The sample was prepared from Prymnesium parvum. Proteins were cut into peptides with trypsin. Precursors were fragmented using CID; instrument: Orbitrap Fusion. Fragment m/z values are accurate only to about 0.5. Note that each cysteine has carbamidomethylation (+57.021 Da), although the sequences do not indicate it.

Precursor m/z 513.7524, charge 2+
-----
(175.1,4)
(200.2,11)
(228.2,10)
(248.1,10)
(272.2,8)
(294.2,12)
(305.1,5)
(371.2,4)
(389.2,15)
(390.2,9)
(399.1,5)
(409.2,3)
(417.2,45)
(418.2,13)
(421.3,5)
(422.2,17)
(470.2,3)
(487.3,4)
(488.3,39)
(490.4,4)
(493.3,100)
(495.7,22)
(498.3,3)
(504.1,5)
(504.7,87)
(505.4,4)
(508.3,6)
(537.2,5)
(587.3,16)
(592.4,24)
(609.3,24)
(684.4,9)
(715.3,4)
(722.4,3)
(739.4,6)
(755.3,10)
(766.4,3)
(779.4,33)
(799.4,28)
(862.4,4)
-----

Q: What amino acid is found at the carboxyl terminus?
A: Residue: arginine (R).

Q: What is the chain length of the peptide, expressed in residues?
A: Its length is 9 residues.

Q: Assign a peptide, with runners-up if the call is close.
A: SCGITSFVR
Confidence: confident, 99%

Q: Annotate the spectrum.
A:
y(1) 175.1
y(3) 421.3
y(4) 508.3
y(5) 609.3
y(6) 722.4
y(7) 779.4
y(8)^2+ 470.2
b(2) 248.1
b(3) 305.1
y(4)-18 490.4
y(5)-17 592.4
precursor-18^2+ 504.7